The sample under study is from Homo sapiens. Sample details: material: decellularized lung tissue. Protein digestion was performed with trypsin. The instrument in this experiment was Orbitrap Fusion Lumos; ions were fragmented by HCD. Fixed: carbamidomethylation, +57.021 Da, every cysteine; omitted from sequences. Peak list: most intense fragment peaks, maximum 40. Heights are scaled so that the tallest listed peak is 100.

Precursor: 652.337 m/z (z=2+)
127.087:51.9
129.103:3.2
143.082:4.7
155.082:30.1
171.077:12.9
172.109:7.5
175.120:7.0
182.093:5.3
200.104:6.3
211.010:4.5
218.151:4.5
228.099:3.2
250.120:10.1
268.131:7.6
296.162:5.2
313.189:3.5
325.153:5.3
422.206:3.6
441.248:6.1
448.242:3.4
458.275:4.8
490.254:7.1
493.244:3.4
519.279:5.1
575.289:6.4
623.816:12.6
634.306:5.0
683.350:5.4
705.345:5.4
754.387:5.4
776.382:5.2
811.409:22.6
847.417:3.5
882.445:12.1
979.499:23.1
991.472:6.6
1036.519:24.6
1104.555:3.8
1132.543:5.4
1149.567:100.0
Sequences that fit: {"QALGSAAADATEAK": "90%"}
Formula: C53H90N16O22
Matched intensity: 16%
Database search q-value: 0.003
From protein: Laminin subunit gamma-1 (LAMC1, P11047)
Location: 1410-1423
Peptide ends: one end was not made by the enzyme
Ion assignments: 172.109 = a2, 991.472 = y11, 200.104 = b2, 705.345 = y7, 182.093 = b2-H2O, 296.162 = b3-NH3, 776.382 = y8, 519.279 = y5, 634.306 = y6, 218.151 = y2, 1104.555 = y12, 313.189 = b3, 847.417 = y9, 448.242 = y4, 129.103 = y1-H2O